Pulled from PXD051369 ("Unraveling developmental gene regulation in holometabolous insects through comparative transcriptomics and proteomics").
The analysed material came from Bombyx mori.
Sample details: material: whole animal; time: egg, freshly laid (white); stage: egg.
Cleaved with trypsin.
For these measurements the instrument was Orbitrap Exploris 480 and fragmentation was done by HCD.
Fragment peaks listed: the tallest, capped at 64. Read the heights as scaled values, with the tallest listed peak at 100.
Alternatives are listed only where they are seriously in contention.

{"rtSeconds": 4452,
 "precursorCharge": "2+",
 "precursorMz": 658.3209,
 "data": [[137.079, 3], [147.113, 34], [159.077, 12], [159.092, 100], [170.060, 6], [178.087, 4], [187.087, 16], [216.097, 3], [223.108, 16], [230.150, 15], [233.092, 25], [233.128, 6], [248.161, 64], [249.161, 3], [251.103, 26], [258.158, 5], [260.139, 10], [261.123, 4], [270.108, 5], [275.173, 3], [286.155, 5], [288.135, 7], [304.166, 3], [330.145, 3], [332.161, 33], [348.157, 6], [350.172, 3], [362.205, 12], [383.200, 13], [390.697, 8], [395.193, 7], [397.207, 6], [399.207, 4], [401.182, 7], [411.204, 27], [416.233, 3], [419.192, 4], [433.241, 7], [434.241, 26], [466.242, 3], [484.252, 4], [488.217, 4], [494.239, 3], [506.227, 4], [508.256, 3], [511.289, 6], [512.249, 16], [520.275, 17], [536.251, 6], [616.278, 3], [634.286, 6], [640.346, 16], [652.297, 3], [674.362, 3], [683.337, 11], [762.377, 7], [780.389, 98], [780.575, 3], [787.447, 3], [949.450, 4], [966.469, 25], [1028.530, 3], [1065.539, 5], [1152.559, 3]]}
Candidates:
1. YSVWPYSASQK, 99%
PTMs: none
Chemical formula: C62H86N14O18
Precursor mass error: +2.1 ppm
Precursor neutral mass: 1314.627 Da
Peptide ends: one end was not made by the enzyme
Residues whose order the peaks leave open: Y1-S2
Peak identities: 147.113 [y(1)], 275.173 [y(2)], 362.205 [y(3)], 433.241 [y(4)], 520.275 [y(5)], 683.337 [y(6)], 780.389 [y(7)], 390.697 [y(7)²⁺], 966.469 [y(8)], 1065.539 [y(9)], 251.103 [b(2)], 350.172 [b(3)], 536.251 [b(4)], 762.377 [y(7)-H2O], 949.450 [y(8)-NH3], 233.092 [b(2)-H2O], 332.161 [b(3)-H2O], 223.108 [a(2)], 508.256 [a(4)], 159.077 [int. SA], 216.097 [int. SQ], 233.128 [int. PY-CO], 258.158 [int. VW-CO], 261.123 [int. PY], 286.155 [int. VW], 330.145 [int. PYS-H2O], 348.157 [int. PYS], 419.192 [int. PYSA], 506.227 [int. PYSAS], 634.286 [int. PYSASQ], 159.092 [Imm-W]